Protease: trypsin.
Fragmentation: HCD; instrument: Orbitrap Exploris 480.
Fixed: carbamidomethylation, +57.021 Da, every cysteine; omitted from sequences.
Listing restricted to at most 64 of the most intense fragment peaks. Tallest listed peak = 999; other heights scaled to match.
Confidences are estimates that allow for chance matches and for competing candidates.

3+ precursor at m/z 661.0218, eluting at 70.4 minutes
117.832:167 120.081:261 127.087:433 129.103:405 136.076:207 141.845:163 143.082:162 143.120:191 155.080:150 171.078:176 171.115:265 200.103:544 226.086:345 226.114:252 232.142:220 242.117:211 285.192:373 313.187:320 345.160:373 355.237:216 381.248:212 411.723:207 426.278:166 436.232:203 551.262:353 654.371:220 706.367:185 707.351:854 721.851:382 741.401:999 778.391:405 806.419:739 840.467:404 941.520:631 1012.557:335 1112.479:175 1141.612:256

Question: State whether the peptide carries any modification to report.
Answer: Modifications to report: none.

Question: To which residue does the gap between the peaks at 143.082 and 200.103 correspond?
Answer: Peak-to-peak difference 57.021; matches glycine (G), residue mass 57.021.

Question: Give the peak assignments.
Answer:
ion	m/z
y7	741.40
y9	941.52
b3	200.10
y15 2+	778.39
y8	840.47
y14 2+	721.85
a4	285.19
y10	1012.56
b4	313.19
internal GL	171.12
y11	1141.61
y2	232.14
y6	654.37
internal AGLL	355.24
internal GL-CO	143.12
b5	426.28
b2	143.08

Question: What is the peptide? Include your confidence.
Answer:
#1 AAGLLLGDEEATVSATHLGR (0.99)

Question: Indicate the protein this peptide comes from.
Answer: Extended synaptotagmin-1 isoform X3 (ESYT1, A0A6J0T2K6, Pogona vitticeps), residues 92 to 111.